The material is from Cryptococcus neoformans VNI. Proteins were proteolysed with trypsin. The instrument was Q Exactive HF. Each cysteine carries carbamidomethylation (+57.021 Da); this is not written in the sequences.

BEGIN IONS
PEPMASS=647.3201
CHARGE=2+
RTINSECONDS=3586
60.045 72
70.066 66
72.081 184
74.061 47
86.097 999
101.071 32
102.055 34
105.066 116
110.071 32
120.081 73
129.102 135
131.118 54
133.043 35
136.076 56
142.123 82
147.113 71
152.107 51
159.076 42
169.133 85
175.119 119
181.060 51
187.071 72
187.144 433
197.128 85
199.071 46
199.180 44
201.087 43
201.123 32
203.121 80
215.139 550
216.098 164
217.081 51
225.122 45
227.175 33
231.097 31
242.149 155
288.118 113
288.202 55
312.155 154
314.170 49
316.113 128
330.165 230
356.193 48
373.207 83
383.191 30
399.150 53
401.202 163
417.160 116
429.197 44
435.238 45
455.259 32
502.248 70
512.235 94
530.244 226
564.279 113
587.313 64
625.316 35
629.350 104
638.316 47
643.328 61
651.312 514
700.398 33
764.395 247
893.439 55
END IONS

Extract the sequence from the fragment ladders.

Precursor m/z 647.3201 at 2+ works out to 1292.626 Da neutral mass.

y ladder from the C-terminus, baseline water + proton = 19.018:
y1 175.119: +156.101 = R
y2 288.202: +113.083 = L/I
y3 435.238: +147.036 = M(+15.99)
y4 564.279: +129.041 = E
y5 651.312: +87.033 = S
y6 764.395: +113.083 = L/I
y7 893.439: +129.044 = E
MH+ exceeds the last y ion by 400.19, corresponding to unidentified residues

b-ion ladder, read starting at the N-terminus, from a single proton (1.007):
b2 215.139: +214.132 = possibly L/I + T (order not shown)
b3 330.165: +115.026 = D
b4 401.202: +71.037 = A
b5 530.244: +129.042 = E
b6 643.328: +113.084 = L/I

Together the steps give (214.132 Da)DAELSEM(+15.99)LR, with each open stretch written as its mass. Mass does not tell L from I, so L stands for either.

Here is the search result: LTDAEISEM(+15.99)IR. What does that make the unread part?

214.132 = LT (calculated 214.132)
Total: 1292.628 Da calculated, 1292.626 Da from the precursor.

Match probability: 0.99
Labelled peaks:
175.119 y1 +R
288.202 y2 +I
435.238 y3 +M(+15.99)
564.279 y4 +E
651.312 y5 +S
764.395 y6 +I
893.439 y7 +E
215.139 b2 +LT
330.165 b3 +D
401.202 b4 +A
530.244 b5 +E
643.328 b6 +I
587.313 y5-CH4SO
700.398 y6-CH4SO
197.128 b2-H2O
312.155 b3-H2O
383.191 b4-H2O
512.235 b5-H2O
625.316 b6-H2O
187.144 a2
373.207 a4
502.248 a5
638.316 p-H2O++
159.076 int DA-CO
187.071 int DA
199.071 int TD-H2O
201.087 int AE
201.123 int IS
217.081 int TD
288.118 int TDA
314.170 int AEI
316.113 int DAE
417.160 int TDAE
429.197 int DAEI
60.045 Imm-S
74.061 Imm-T
86.097 Imm-L/I
102.055 Imm-E